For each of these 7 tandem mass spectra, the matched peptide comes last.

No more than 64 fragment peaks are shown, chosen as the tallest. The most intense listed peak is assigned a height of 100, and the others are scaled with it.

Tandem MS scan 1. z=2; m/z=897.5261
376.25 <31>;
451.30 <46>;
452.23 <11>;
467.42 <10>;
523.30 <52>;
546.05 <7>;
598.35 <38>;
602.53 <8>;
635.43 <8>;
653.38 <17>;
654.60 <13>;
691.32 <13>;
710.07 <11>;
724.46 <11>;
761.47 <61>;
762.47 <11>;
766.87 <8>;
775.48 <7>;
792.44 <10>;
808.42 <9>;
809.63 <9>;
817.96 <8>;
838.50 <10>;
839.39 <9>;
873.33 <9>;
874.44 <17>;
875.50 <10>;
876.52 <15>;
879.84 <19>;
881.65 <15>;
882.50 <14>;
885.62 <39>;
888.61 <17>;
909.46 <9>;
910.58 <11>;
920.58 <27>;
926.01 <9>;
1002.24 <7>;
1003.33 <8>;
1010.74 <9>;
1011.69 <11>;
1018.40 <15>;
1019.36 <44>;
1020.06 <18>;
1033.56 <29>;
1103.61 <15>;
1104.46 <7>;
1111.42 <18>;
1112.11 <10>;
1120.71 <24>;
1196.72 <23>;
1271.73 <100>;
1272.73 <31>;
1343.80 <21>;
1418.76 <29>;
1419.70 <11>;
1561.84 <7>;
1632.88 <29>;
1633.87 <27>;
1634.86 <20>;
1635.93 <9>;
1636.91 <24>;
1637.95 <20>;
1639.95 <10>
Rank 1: (+304.21)-AFPATQIYFK(+304.21)
Match confidence: 99%
Bond coverage: 8 of 9 | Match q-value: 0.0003
Interpreted peaks: 376.25 -> b1, 451.30 -> y1, 452.23 -> y1 isotope, 523.30 -> b2, 598.35 -> y2, 691.32 -> b4, 710.07 -> y9^2+, 761.47 -> y3, 762.47 -> y3 isotope, 775.48 -> b5-NH3, 792.44 -> b5, 874.44 -> y4, 875.50 -> y4 isotope, 888.61 -> precursor-H2O^2+, 920.58 -> b6, 1033.56 -> b7, 1103.61 -> y6, 1104.46 -> y6 isotope, 1196.72 -> b8, 1271.73 -> y8, 1272.73 -> y8 isotope, 1343.80 -> b9, 1418.76 -> y9, 1419.70 -> y9 isotope

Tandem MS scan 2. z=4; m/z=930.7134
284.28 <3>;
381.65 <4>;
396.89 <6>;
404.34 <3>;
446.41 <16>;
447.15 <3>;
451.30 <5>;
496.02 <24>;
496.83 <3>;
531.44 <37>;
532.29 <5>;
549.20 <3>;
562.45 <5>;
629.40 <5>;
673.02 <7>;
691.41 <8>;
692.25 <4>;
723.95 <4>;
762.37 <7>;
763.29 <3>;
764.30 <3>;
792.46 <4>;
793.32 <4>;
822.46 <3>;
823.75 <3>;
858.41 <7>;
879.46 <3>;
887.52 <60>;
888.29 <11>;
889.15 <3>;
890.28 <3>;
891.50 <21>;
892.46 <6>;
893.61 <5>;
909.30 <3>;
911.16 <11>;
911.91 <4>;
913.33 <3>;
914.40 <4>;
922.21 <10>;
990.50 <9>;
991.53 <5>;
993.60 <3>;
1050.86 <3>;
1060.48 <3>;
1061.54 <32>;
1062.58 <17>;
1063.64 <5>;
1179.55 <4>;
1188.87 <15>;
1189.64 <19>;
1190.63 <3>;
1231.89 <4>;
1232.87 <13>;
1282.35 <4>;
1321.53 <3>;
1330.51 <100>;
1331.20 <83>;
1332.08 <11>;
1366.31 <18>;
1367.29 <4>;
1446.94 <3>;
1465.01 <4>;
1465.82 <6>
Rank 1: (+304.21)-VSAEAEVAPVSPEVTQEVVEEHC(+45.99)ASPEDK(+304.21)
Match confidence: 99%
Bond coverage: 11 of 28 | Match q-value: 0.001
Interpreted peaks: 396.89 -> y4^2+, 404.34 -> b1, 446.41 -> b6^2+, 451.30 -> y1, 496.02 -> b7^2+, 531.44 -> b8^2+, 562.45 -> b3, 691.41 -> b4, 692.25 -> b4 isotope, 762.37 -> b5, 763.29 -> b5 isotope, 792.46 -> y4, 879.46 -> y5, 887.52 -> y21^3+, 891.50 -> b6, 892.46 -> b6 isotope, 911.16 -> y22^3+ or y13^2+, 990.50 -> b7, 991.53 -> b7 isotope, 1061.54 -> b8, 1062.58 -> b8 isotope, 1179.55 -> y18-H2O^2+, 1188.87 -> y18^2+, 1330.51 -> y21^2+

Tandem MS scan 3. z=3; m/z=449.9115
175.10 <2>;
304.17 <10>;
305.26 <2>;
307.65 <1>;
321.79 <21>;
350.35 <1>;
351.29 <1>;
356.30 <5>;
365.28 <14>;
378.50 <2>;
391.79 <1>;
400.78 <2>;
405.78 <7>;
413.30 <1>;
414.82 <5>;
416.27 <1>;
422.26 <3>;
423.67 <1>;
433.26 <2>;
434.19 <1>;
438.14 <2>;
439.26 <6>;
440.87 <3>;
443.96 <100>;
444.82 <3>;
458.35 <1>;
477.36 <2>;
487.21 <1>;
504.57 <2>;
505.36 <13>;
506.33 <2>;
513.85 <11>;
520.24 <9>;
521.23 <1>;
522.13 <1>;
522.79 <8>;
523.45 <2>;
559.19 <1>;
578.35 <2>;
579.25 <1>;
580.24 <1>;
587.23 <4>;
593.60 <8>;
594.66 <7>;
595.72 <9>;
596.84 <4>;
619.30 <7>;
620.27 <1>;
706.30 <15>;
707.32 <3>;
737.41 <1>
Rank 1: (+304.21)-SLHSVSEER
Match confidence: 99%
Bond coverage: 6 of 8 | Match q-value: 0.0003
Interpreted peaks: 304.17 -> y2, 321.79 -> b3^2+, 356.30 -> b4-H2O^2+, 365.28 -> b4^2+, 405.78 -> b5-H2O^2+, 414.82 -> b5^2+, 422.26 -> y7^2+, 443.96 -> precursor-H2O^3+, 505.36 -> b2, 506.33 -> b2 isotope, 513.85 -> b7-H2O^2+, 520.24 -> y4, 521.23 -> y4 isotope, 522.79 -> b7^2+, 587.23 -> b8^2+, 619.30 -> y5, 620.27 -> y5 isotope, 706.30 -> y6, 707.32 -> y6 isotope

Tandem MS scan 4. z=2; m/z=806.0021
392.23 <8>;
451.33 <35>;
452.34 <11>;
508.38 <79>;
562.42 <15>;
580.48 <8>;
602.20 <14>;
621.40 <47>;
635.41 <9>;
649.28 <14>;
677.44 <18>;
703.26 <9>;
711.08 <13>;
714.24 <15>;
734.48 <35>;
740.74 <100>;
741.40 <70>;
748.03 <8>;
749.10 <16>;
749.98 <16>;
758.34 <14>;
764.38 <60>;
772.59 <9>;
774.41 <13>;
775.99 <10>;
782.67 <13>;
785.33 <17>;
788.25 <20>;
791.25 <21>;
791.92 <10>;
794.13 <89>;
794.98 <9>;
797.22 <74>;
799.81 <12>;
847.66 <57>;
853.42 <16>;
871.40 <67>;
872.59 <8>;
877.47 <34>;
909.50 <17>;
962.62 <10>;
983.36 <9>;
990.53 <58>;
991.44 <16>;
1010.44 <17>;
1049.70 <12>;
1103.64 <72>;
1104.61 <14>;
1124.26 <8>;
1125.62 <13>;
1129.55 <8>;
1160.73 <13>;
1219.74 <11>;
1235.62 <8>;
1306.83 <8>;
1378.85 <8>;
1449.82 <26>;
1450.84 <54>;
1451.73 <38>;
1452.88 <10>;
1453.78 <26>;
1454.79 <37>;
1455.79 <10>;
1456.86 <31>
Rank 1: (+304.21)-SGLSDIILGK(+304.21)
Match confidence: 99%
Bond coverage: 8 of 9 | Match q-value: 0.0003
Interpreted peaks: 392.23 -> b1, 451.33 -> y1, 452.34 -> y1 isotope, 508.38 -> y2, 562.42 -> b3, 621.40 -> y3, 649.28 -> b4, 734.48 -> y4, 764.38 -> b5, 797.22 -> precursor-H2O^2+, 847.66 -> y5, 877.47 -> b6, 962.62 -> y6, 990.53 -> b7, 991.44 -> b7 isotope, 1049.70 -> y7, 1103.64 -> b8, 1104.61 -> b8 isotope, 1160.73 -> b9, 1219.74 -> y9

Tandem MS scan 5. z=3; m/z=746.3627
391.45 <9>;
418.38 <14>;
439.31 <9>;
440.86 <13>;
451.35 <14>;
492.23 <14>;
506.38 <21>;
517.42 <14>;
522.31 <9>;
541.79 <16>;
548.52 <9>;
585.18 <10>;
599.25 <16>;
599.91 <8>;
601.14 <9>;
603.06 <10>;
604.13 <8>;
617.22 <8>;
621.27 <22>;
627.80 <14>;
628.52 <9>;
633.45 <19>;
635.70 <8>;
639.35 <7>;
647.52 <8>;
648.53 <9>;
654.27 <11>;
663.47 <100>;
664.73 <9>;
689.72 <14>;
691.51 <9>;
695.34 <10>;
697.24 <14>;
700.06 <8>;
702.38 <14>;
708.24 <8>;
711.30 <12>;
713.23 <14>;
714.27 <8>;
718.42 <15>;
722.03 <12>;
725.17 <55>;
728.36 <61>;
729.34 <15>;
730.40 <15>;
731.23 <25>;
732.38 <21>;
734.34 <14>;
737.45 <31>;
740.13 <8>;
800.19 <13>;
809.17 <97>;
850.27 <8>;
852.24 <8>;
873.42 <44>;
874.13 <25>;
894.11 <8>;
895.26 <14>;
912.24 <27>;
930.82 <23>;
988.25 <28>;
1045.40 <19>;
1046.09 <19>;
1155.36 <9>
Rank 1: (+304.21)-ILHLVMADGAYQEDNDE
Match confidence: 99%
Bond coverage: 9 of 16 | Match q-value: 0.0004
Interpreted peaks: 391.45 -> b4^2+, 418.38 -> b1, 440.86 -> b5^2+, 492.23 -> y4, 506.38 -> b6^2+, 621.27 -> y5, 663.47 -> b10^2+, 809.17 -> b12^2+, 873.42 -> b13^2+, 912.24 -> y7, 988.25 -> b15^2+, 1155.36 -> y10

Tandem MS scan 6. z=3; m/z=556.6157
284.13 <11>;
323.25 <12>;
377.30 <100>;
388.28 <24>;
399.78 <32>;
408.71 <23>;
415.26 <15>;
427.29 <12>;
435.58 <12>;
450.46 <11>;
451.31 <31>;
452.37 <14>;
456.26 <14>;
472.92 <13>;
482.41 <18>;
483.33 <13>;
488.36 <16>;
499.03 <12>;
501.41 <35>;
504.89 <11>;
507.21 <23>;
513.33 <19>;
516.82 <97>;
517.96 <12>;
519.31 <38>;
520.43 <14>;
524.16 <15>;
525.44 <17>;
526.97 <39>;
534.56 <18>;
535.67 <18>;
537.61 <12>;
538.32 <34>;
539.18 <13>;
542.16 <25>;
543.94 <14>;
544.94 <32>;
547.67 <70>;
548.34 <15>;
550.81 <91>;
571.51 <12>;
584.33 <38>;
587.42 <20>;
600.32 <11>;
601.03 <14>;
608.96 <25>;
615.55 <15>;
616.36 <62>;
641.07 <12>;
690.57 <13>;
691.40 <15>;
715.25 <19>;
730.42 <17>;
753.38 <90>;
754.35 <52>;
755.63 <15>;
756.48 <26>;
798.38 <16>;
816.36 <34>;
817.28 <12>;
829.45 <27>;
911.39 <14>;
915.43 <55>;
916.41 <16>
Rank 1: (+304.21)-FC(+45.99)NTVHDIVNR
Match confidence: 99%
Bond coverage: 9 of 10 | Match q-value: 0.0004
Interpreted peaks: 377.30 -> y6^2+, 388.28 -> y3, 501.41 -> y4, 526.97 -> b6^2+, 534.56 -> y9^2+, 550.81 -> precursor-H2O^3+, 584.33 -> b7^2+, 608.96 -> y10^2+, 616.36 -> y5, 641.07 -> b8^2+, 690.57 -> b9^2+, 715.25 -> b3, 753.38 -> y6, 754.35 -> y6 isotope, 798.38 -> b4-H2O, 816.36 -> b4, 817.28 -> b4 isotope, 915.43 -> b5, 916.41 -> b5 isotope

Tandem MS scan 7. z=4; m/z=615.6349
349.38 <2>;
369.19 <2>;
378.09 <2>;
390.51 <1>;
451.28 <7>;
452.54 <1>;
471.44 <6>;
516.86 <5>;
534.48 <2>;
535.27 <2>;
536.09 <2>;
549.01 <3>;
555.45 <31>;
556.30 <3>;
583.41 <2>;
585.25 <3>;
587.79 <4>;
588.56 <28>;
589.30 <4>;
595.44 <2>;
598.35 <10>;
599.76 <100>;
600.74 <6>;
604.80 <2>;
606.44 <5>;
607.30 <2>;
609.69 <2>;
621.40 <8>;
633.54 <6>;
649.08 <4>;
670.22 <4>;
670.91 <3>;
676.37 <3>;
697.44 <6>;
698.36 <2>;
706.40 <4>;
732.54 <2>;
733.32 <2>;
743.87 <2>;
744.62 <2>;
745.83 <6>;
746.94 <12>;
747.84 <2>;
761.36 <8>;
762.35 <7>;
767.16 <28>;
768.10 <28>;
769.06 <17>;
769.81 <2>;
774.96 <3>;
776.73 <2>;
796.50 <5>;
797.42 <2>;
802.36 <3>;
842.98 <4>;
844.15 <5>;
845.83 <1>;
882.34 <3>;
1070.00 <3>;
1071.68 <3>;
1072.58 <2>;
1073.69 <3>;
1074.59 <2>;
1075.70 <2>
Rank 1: (+304.21)-K(+304.21)K(+304.21)IEHDVVM(+15.99)K(+304.21)
Match confidence: 99%
Bond coverage: 5 of 9 | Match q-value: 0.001
Interpreted peaks: 451.28 -> y1, 555.45 -> b6^3+, 588.56 -> b7^3+, 589.30 -> y7^2+, 598.35 -> y2, 697.44 -> y3, 698.36 -> y3 isotope, 796.50 -> y4, 797.42 -> y4 isotope

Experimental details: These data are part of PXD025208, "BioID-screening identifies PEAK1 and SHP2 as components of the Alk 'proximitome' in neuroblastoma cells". The origin of the sample is Homo sapiens. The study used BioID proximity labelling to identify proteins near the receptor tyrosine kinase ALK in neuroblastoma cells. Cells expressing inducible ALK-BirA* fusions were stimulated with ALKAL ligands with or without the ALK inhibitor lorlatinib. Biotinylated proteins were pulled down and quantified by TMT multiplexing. Sample details: strain: neuroblastoma cell line expressing inducible ALK-BirA*; material: cells; extract: streptavidin pull-down of biotinylated proteins. The peptides come from proteins digested with trypsin. Tandem mass spectra were obtained on Orbitrap Fusion Lumos by means of CID fragmentation. Low-resolution MS/MS; allow 0.5 m/z on fragment masses.